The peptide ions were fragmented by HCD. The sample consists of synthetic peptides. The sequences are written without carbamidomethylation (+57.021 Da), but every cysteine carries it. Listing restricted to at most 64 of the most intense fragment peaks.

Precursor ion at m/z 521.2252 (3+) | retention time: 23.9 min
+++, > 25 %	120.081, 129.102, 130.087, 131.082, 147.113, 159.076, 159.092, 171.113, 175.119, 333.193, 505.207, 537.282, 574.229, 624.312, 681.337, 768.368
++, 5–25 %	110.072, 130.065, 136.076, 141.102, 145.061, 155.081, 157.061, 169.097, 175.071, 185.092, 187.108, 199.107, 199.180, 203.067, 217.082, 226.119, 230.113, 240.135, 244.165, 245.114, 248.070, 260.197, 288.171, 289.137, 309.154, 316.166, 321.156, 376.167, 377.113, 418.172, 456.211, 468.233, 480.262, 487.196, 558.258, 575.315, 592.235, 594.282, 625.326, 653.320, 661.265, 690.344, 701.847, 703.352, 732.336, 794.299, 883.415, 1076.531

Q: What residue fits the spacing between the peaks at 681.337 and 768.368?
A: Measured gap 87.031 versus residue mass 87.032: a match to serine (S).

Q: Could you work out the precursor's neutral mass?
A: The neutral mass is 1560.654 Da, from (m/z − 1.00728) × 3.

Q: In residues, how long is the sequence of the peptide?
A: It has 14 residues.

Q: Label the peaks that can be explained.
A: {"y(1)": 147.113, "y(2)": 333.193, "y(3)": 480.262, "y(4)": 537.282, "y(5)": 624.312, "y(6)": 681.337, "y(7)": 768.368, "b(2)": 289.137, "b(3)": 376.167, "b(4)": 505.207, "b(5)": 592.235, "b(7)": 794.299, "y(1)-H2O": 129.102, "y(1)-NH3": 130.087, "y(2)-NH3": 316.166, "b(4)-H2O": 487.196, "b(5)-H2O": 574.229, "b(6)-H2O": 661.265, "int(SG)": 145.061, "int(SS-H2O)": 157.061, "int(SS)": 175.071, "int(SD)": 203.067, "int(SE)": 217.082, "int(CS)": 248.070, "int(CSE)": 377.113, "imm(F)": 120.081, "imm(W)": 159.092}

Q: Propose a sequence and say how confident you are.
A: KCSESSDSGSGFWK
Confidence: 99%

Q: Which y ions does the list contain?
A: y1, y2, y3, y4, y5, y6 and y7.

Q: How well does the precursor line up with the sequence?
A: We calculate m/z 521.2244, so the error is +1.5 ppm.